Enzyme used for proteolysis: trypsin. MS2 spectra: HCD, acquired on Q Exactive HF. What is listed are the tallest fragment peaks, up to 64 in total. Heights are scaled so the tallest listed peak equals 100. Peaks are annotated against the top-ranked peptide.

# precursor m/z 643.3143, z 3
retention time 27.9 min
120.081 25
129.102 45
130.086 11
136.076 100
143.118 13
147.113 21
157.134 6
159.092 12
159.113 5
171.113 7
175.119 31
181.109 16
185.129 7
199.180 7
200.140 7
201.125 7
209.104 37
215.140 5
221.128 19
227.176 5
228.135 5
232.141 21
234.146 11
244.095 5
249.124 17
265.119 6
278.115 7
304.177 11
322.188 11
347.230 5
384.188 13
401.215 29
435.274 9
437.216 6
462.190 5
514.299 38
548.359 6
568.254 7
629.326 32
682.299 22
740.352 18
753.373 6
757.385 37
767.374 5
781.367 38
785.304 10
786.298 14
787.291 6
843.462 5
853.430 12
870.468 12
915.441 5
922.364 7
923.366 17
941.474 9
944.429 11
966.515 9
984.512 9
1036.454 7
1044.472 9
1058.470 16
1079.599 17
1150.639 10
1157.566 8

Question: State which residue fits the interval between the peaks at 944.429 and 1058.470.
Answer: It works out to 114.041, which fits asparagine (N) (residue mass 114.043).

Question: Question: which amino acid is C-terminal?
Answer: It is arginine (R).

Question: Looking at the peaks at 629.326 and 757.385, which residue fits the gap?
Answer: The difference is 128.059, which corresponds to glutamine (Q), residue mass 128.059.

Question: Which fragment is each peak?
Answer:
175.119	y1+ +R
401.215	y3+ +PE
514.299	y4+ +I
629.326	y5+ +D
757.385	y6+ +Q
870.468	y7+ +I
984.512	y8+ +N
171.113	b2+ +AV
437.216	b4+ +EH
568.254	b5+ +M
682.299	b6+ +N
781.367	b7+ +V
944.429	b8+ +Y
1058.470	b9+ +N
384.188	y3-NH3+
740.352	y6-NH3+
143.118	a2+
753.373	a7+
200.140	internal-NI-CO
228.135	internal-NI
244.095	internal-QD
278.115	internal-YN
136.076	imm(Y)

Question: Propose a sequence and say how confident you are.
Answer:
* AVEHMNVYNIQDIPER [secure]

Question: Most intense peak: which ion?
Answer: m/z: 136.076 | Ion: imm(Y) | Description: the immonium ion of tyrosine

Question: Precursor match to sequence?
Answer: Taking 643.3159 as the calculated m/z, the error equals -2.4 ppm.

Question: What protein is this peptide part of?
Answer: glycerophosphocholine cholinephosphodiesterase (ENPP6, A0A8V0XU85), residues 288 to 303.